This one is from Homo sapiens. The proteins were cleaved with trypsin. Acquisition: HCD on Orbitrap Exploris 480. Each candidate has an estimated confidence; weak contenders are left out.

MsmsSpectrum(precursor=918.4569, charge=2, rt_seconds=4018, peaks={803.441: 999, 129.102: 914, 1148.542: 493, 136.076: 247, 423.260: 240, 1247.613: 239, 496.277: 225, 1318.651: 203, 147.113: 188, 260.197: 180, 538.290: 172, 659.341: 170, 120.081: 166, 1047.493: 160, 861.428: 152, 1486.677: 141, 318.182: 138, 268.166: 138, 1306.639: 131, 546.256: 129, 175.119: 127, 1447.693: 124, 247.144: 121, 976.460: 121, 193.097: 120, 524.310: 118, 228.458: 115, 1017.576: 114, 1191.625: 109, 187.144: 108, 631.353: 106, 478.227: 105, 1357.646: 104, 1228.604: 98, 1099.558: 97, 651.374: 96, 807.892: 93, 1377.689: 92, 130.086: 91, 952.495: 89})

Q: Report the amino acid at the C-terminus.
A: It is arginine (R).

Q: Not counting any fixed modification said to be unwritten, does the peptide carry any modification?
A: None.

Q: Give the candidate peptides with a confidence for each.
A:
#1 VFAAEAVTADSEVLEER, 0.99

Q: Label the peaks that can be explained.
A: 1148.542 (y10) | 1247.613 (y11) | 1318.651 (y12) | 120.081 (immonium F) | 1047.493 (y9) | 861.428 (y7) | 318.182 (b3) | 175.119 (y1) | 1447.693 (y13) | 247.144 (b2) | 976.460 (y8)

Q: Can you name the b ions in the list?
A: b2 and b3.

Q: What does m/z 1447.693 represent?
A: Ion: y13. m/z: 1447.693. Corresponds to the last 13 residues (EAVTADSEVLEER), charge 1+.

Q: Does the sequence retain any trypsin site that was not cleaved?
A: The peptide contains none.